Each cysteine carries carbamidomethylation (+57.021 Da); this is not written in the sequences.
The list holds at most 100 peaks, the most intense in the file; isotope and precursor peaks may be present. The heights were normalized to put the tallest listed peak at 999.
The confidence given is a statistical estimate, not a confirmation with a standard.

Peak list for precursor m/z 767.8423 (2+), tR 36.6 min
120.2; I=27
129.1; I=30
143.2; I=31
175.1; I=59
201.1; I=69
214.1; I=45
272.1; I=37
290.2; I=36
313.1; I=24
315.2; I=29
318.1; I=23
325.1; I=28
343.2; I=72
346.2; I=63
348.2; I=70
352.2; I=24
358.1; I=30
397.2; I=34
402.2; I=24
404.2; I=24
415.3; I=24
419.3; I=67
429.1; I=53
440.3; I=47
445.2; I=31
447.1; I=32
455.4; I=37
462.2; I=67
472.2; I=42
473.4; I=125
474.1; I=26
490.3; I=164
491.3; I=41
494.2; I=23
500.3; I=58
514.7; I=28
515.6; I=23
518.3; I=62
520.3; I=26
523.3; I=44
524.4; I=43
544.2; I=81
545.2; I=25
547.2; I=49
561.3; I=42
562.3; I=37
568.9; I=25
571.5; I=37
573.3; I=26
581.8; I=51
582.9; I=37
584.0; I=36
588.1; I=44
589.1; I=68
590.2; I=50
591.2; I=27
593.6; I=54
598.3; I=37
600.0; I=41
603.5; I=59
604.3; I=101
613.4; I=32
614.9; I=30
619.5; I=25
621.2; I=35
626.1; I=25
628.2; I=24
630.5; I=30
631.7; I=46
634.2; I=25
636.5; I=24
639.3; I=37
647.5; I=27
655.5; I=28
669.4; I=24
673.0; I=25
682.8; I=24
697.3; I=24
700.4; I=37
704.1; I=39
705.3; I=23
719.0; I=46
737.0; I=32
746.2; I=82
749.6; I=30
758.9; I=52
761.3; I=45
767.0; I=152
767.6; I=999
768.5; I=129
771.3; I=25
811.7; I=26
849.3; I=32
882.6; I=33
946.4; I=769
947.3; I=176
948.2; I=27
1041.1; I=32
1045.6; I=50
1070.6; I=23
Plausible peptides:
1. AAAEFVPGSDEDGGGR: 0.99
Chemical formula: C63H95N19O26
Precursor error: +0.3 ppm
Backbone bonds with an ion: 7 of 15
Identified fragments:
946.4: y10
947.3: y10 M+1
490.3: b5
343.2: b4
589.1: b6
462.2: a5
346.2: y4
175.1: y1
561.3: a6
472.2: b5-H2O
491.3: b5 M+1
272.1: y3-NH3
849.3: y9
315.2: a4
325.1: b4-H2O
120.2: F immonium
705.3: y7

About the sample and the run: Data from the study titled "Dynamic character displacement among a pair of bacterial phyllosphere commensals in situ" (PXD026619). The study's record names Rhizobium sp. Leaf68 and Sphingomonas sp. Leaf257. The digesting enzyme was trypsin. Spectra were acquired by HCD fragmentation; the instrument was Orbitrap Fusion. The fragment scans are low resolution (about ±0.5 m/z).